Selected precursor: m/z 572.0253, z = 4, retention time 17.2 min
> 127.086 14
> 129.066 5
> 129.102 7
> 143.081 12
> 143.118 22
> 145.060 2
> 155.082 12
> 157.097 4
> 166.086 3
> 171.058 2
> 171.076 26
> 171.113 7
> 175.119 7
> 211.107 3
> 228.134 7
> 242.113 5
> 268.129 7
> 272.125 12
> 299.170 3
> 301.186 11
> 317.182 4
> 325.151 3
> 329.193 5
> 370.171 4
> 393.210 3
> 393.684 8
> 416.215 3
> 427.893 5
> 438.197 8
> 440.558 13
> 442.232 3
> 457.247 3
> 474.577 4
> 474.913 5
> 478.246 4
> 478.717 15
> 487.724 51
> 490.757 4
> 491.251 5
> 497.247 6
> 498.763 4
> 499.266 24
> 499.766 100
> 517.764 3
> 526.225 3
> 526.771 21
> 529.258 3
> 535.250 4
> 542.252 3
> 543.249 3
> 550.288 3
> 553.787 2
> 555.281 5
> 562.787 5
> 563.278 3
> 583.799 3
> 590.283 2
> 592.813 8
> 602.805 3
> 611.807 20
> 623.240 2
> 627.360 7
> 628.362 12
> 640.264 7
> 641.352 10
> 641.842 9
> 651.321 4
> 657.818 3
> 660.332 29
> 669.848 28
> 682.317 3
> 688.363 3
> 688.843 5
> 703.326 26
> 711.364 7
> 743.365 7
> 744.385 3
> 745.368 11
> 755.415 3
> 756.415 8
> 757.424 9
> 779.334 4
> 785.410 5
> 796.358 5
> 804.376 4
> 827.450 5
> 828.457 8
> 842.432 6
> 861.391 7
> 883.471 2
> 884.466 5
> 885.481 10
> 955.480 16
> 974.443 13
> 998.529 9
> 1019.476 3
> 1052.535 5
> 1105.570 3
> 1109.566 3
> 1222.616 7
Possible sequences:
#1 VGPP(+15.99)GSNGNP(+15.99)GPP(+15.99)GPP(+15.99)GPSGKDGPK: 70%
#2 anything else: 30%
Neutral mass: 2284.072 Da
Identified fragments: y3 (301.19), y4 (416.22), y7 (688.36), y8 (785.41), y8 2+ (393.21), y9 (842.43), y10 (955.48), y10 2+ (478.25), y11 (1052.54), y11 2+ (526.77), y12 (1109.57), y12 2+ (555.28), y13 (1222.62), y13 2+ (611.81), y14 2+ (660.33), y14 3+ (440.56), y15 2+ (688.84), y16 2+ (745.37), y16 3+ (497.25), b2 (157.10), b8 (682.32), b9 (796.36), y11-H2O 2+ (517.76), y13-H2O 2+ (602.81), y14-H2O 2+ (651.32), b9-NH3 (779.33), a2 (129.10), int. GPS (242.11), int. GPP(+15.99) (268.13), int. GPP(+15.99)G (325.15), int. P(+15.99)GPP(+15.99)G (438.20), int. PP(+15.99)GSNG (526.23), int. P(+15.99)GPP(+15.99)GP (535.25), int. PSGKDG (542.25)

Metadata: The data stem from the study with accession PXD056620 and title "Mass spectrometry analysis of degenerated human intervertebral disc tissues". The sample was prepared from Homo sapiens. Sample details: material: intervertebral disc; clinical group: degenerative disc disease. Enzymatic digestion was performed using trypsin. Instrument: Q Exactive HF, HCD.